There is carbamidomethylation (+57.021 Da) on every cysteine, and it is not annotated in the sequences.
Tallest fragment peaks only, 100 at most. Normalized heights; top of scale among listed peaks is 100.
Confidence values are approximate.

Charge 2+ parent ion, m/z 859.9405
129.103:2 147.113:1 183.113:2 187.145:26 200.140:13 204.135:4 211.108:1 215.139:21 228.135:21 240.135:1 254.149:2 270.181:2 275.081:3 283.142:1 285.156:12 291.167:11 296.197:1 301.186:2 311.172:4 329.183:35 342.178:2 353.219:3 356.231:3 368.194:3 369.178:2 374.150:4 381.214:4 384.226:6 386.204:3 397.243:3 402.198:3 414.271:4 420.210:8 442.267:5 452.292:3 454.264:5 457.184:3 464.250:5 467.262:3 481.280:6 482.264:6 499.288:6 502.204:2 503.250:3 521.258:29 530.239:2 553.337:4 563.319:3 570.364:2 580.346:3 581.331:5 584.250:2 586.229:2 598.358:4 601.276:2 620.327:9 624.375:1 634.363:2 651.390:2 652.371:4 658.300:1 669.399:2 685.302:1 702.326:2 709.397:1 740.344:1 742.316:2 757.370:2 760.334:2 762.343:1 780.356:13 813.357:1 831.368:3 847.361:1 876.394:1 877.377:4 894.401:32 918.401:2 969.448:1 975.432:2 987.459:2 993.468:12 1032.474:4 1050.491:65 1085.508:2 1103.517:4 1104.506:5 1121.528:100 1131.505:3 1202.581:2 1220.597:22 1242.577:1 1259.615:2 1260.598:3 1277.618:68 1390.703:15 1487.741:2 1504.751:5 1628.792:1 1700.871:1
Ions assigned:
mz,ion
147.11,y1
204.14,y2
291.17,y3
420.21,y4
521.26,y5
620.33,y6
780.36,y7
894.40,y8
993.47,y9
1050.49,y10
1121.53,y11
1220.60,y12
1277.62,y13
1390.70,y14
1504.75,y15
215.14,b2
329.18,b3
442.27,b4
499.29,b5
598.36,b6
669.40,b7
129.10,y1-H2O
402.20,y4-H2O
503.25,y5-H2O
762.34,y7-H2O
876.39,y8-H2O
877.38,y8-NH3
1032.47,y10-H2O
1103.52,y11-H2O
1104.51,y11-NH3
1202.58,y12-H2O
1259.62,y13-H2O
1260.60,y13-NH3
311.17,b3-H2O
481.28,b5-H2O
482.26,b5-NH3
580.35,b6-H2O
581.33,b6-NH3
651.39,b7-H2O
652.37,b7-NH3
187.15,a2
301.19,a3
414.27,a4
570.36,a6
200.14,internal LN-CO
228.14,internal LN
270.18,internal LGV
275.08,internal NC
285.16,internal NLG
342.18,internal AGVN
374.15,internal VNC
384.23,internal NLGV
Best hit: TLNLGVAGVNCVTESGK (confidence 0.99)
Elemental formula: C71H123N21O26S
Calculated mass: 1717.8669 Da
Bonds covered: 15 of 16
Protein: thioredoxin-disulfide reductase (NADPH) (LOC113504568, A0A7E5WPX5)
Residues: 333-349
Order not shown by the fragments: T1-L2

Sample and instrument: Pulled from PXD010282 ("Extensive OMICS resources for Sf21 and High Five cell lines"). Species listed for the study: Spodoptera frugiperda and Trichoplusia ni. Experimental condition: strain: High Five; material: cells; extract: tryptic peptides, high pH reversed-phase prefractionated; method: MaxQuant Andromeda peak list, HCD FTMS. Proteins were cut into peptides with trypsin. The software merged each recognised isotope cluster into one peak at charge 1.